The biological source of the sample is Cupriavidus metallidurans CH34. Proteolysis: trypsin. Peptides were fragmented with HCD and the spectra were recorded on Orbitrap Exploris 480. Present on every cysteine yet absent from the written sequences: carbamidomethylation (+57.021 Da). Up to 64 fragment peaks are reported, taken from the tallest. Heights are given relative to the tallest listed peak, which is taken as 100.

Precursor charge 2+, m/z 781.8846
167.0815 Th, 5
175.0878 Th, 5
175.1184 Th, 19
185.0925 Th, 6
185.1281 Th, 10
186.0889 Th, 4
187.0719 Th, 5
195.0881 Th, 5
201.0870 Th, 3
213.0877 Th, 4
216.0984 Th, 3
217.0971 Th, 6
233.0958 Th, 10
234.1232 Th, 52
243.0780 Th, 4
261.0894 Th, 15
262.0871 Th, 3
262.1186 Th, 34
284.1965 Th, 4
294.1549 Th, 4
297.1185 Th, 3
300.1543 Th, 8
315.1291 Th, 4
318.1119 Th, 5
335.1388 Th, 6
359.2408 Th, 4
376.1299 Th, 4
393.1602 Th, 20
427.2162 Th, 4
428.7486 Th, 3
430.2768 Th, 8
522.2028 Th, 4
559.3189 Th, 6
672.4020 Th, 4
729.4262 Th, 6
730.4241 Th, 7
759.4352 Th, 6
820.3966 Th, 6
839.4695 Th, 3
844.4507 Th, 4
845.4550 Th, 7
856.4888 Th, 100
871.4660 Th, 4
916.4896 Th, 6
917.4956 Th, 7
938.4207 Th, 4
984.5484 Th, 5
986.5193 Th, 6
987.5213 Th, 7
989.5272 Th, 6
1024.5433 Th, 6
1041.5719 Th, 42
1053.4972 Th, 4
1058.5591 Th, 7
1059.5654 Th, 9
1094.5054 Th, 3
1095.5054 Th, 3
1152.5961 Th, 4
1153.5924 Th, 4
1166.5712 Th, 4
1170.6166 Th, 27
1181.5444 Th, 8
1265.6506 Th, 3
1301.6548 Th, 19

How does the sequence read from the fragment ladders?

The precursor is at m/z 781.8846, its charge is 2+, and its neutral mass is 1561.755 Da.

y series, reading in from the C-terminus, initial value water plus a proton (19.018):
y1 175.1184: +156.1006 = R
y3 359.2408: +184.1224 = a gap that fits A + L/I (order open)
y4 430.2768: +71.0360 = A
y5 559.3189: +129.0421 = E
y6 672.4020: +113.0831 = L/I
y7 759.4352: +87.0332 = S
y8 856.4888: +97.0536 = P
y9 984.5484: +128.0596 = Q
y10 1041.5719: +57.0235 = G
y11 1170.6166: +129.0447 = E
y12 1301.6548: +131.0382 = M
Intact peptide (MH+) less the final y ion: 261.11 = a gap that fits F + N (order open)

b series, N-terminal end first, starting from the mass of a proton (1.007):
b2 262.1186: +261.1113 = a gap that fits F + N (order open)
b3 393.1602: +131.0416 = M
b4 522.2028: +129.0426 = E

Result: [gap 261.1113]MEGQPSLEA[gap 184.1224]R, incomplete where a mass is shown. Mass does not tell L from I, so L stands for either.

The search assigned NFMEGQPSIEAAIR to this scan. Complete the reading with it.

261.1113 = NF (calculated 261.111)
184.1224 = AI (calculated 184.121)
Its calculated mass is 1561.756 Da, and the precursor gives 1561.755.

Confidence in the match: secure, 99%
Explained peaks: internal PS-H2O at 167.0815, y1 at 175.1184, internal PS at 185.0925, internal AI at 185.1281, internal GQ at 186.0889, internal EG at 187.0719, internal EA at 201.0870, internal ME-CO at 233.0958, a2 at 234.1232, internal ME-H2O at 243.0780, internal ME at 261.0894, b2 at 262.1186, internal EGQ-H2O at 297.1185, internal EGQ at 315.1291, internal MEG at 318.1119, y3 at 359.2408, b3-NH3 at 376.1299, b3 at 393.1602, internal PSIE at 427.2162, y8++ at 428.7486, y4 at 430.2768, b4 at 522.2028, y5 at 559.3189, y6 at 672.4020, y7 at 759.4352, y8-NH3 at 839.4695, y8 at 856.4888, y9 at 984.5484, y10-NH3 at 1024.5433, y10 at 1041.5719, y11-H2O at 1152.5961, y11-NH3 at 1153.5924, y11 at 1170.6166, y12 at 1301.6548